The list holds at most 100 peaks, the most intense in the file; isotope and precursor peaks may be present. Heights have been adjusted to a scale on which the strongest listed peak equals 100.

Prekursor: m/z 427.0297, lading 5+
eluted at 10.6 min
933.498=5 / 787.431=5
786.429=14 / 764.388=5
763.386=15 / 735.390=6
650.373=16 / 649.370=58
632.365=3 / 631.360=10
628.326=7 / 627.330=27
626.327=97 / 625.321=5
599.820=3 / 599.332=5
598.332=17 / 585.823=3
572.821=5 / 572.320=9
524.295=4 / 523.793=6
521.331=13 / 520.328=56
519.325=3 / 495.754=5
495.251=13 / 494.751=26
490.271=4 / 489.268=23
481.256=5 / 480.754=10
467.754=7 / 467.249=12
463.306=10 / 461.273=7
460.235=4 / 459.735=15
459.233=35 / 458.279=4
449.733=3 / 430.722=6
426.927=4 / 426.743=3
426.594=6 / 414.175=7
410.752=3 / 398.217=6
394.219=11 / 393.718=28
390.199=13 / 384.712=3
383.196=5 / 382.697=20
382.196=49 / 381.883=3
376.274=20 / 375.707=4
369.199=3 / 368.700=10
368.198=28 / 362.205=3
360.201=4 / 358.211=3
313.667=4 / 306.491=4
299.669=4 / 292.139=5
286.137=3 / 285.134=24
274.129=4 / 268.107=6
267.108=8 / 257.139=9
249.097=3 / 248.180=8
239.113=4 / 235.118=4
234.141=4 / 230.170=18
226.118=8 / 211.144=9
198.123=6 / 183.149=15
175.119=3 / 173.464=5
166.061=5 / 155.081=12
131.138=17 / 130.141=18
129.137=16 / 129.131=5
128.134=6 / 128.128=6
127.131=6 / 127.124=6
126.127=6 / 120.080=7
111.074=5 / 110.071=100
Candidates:
1. (tmt)-C(cam)VHHPGAPIFHEGSK(tmt): very strong
Modifications: a TMT 6/10/11-plex tag on the N-terminus, carbamidomethylation on C1 and a TMT 6/10/11-plex tag on K15
Calculated monoisotopic mass: 2130.1199 Da
Mass error: -3.6 ppm
Matched intensity: 87%
Backbone bonds with an ion: 14 of 14
Protein: Uncharacterized protein (CTHT_0060070, G0SEX8)
Protein positions: 167-181
Organism: Chaetomium thermophilum
Measured neutral mass: 2130.112 Da
Order not fixed by the main ion series: none
Annotated peaks: 110.071 = immonium H; 111.074 = immonium H M+1; 120.080 = immonium F; 126.127 = reporter ion; 127.124 = reporter ion; 127.131 = reporter ion; 128.128 = reporter ion; 128.134 = reporter ion; 129.131 = reporter ion; 129.137 = reporter ion; 130.141 = reporter ion; 131.138 = reporter ion; 155.081 = internal PG; 183.149 = internal PI-CO; 211.144 = internal PI; 226.118 = internal PGA; 230.170 = whole tag; 235.118 = internal HP; 239.113 = internal HE-CO; 249.097 = internal HE-H2O; 257.139 = internal FH-CO; 267.108 = internal HE; 285.134 = internal FH; 286.137 = internal FH M+1; 292.139 = internal HPG; 306.491 = b6(3+); 313.667 = b3(2+); 358.211 = internal PIF; 362.205 = a1; 376.274 = y1; 381.883 = y8(3+); 382.196 = b4(2+); 382.697 = b4(2+) M+1; 383.196 = b4(2+) M+2; 384.712 = y5-H2O(2+); 390.199 = b1; 393.718 = y5(2+); 394.219 = y5(2+) M+1; 398.217 = internal IFH; 414.175 = internal FHE; 430.722 = b5(2+); 459.233 = b6(2+); 459.735 = b6(2+) M+1; 460.235 = b6(2+) M+2; 461.273 = a2; 463.306 = y2; 467.249 = y6(2+); 467.754 = y6(2+) M+1; 489.268 = b2; 490.271 = b2 M+1; 494.751 = b7(2+); 495.251 = b7(2+) M+1; 495.754 = b7(2+) M+2; 520.328 = y3; 521.331 = y3 M+1; 523.793 = y7(2+); 524.295 = y7(2+) M+1; 572.320 = y8(2+); 572.821 = y8(2+) M+1; 598.332 = a3; 599.332 = a3 M+1; 599.820 = b9(2+); 626.327 = b3; 627.330 = b3 M+1; 631.360 = y4-H2O; 632.365 = y4-H2O M+1; 649.370 = y4; 650.373 = y4 M+1; 735.390 = a4; 763.386 = b4; 764.388 = b4 M+1; 786.429 = y5; 787.431 = y5 M+1; 933.498 = y6

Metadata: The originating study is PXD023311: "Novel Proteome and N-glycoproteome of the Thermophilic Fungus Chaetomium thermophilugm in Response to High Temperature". Origin (species): Thermochaetoides thermophila. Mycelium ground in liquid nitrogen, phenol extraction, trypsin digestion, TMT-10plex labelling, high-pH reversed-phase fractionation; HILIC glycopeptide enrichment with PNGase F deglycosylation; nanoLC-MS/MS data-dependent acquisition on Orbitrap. Sample conditions: strain: CGMCC 3.17990; material: mycelium; medium: CCM medium; time: 3 days growth; temperature: 30, 50 and 55 °C mixed in one TMT set; fraction: 8. The sample was digested using trypsin. Instrument: Q Exactive Plus; fragmentation: HCD.